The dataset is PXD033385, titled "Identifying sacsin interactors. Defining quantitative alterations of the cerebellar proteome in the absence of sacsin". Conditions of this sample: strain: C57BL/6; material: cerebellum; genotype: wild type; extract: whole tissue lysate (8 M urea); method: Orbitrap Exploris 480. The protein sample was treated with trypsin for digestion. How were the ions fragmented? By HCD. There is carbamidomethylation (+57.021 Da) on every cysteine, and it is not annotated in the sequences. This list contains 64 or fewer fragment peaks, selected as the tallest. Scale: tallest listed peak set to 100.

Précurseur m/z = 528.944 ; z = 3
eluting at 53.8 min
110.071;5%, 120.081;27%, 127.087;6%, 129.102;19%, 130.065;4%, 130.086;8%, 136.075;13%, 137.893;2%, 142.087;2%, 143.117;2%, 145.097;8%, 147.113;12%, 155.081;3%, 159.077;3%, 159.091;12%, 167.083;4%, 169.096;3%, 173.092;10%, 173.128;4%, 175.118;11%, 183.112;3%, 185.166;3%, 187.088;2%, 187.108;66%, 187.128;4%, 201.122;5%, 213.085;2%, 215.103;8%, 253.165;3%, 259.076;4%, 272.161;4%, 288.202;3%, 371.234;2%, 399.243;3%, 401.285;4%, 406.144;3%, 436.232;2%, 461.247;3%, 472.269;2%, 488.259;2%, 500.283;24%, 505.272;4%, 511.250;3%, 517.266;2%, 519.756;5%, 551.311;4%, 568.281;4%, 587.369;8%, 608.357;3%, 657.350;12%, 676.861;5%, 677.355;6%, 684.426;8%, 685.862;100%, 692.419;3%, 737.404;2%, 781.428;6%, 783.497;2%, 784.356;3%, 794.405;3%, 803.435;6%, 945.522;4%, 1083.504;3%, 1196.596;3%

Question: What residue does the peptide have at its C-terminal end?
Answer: R, that is, arginine.

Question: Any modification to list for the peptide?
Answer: Nope.

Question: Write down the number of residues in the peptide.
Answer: Residues: 14.

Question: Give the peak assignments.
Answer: y1+ +R (175.118) | y2+ +L (288.202) | y3+ +L (401.285) | y4+ +W (587.369) | y6+ +SE (803.435) | y8+ +AA (945.522) | y9++ +R (551.311) | y11++ +PD (657.350) | y12++ +G (685.862) | b2+ +DV (215.103) | y12-H2O++ (676.861) | y12-NH3++ (677.355) | a2+ (187.108) | int. GP-CO (127.087) | int. GP (155.081) | int. AS (159.077) | int. PD (213.085) | W immonium (159.091)

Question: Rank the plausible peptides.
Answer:
1. DVGPDRAASEWLLR	near certain

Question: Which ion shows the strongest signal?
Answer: The peak at m/z 685.862 is assigned to y12++, which represents the last 12 residues (GPDRAASEWLLR), charge 2+.

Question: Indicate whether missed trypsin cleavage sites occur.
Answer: Uncut after R6; total 1.

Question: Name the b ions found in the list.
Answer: b2.

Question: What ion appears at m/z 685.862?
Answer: That peak, m/z 685.862, is y12++: the last 12 residues (GPDRAASEWLLR), charge 2+.